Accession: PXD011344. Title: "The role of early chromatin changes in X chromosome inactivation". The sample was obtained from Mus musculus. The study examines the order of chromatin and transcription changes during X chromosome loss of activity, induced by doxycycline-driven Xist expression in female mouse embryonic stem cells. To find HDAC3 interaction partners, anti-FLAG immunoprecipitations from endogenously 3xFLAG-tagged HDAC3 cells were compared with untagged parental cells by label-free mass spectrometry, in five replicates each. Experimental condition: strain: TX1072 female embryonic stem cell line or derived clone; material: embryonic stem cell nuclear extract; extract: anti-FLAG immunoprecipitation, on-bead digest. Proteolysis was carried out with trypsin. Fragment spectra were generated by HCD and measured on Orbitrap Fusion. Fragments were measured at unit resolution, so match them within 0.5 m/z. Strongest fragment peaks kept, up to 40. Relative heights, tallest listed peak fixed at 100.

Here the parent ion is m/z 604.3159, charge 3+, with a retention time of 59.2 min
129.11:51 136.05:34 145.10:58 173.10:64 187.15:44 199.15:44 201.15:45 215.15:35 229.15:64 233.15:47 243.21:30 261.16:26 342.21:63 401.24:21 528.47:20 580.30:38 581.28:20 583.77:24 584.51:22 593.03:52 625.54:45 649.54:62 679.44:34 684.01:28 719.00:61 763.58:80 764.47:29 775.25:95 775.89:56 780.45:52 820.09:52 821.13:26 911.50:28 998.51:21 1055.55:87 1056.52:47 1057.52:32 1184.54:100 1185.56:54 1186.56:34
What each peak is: y5 580.30, y6 679.44, y7 780.45, y8 911.50, y9 998.51, y10 1055.55, y10(2+) 528.47, y11 1184.54, y11(2+) 593.03, y12(2+) 649.54, y14(2+) 763.58, y15(2+) 820.09, b2 173.10, b4 401.24, y1-H2O 129.11, y11-H2O(2+) 583.77, y11-NH3(2+) 584.51, a2 145.10, y10+i 1056.52, y11+i 1185.56
Rank 1: ATLDLIEGSMTVCTTKK, probability 0.99
Modifications: none; Formula: C76H135N19O27S2; Monoisotopic mass: 1809.9216 Da; Mass error: +2.3 ppm; Matched intensity: 53%; Observed mass: 1809.926 Da; Residues whose order the peaks leave open: A1-T2, C13-K17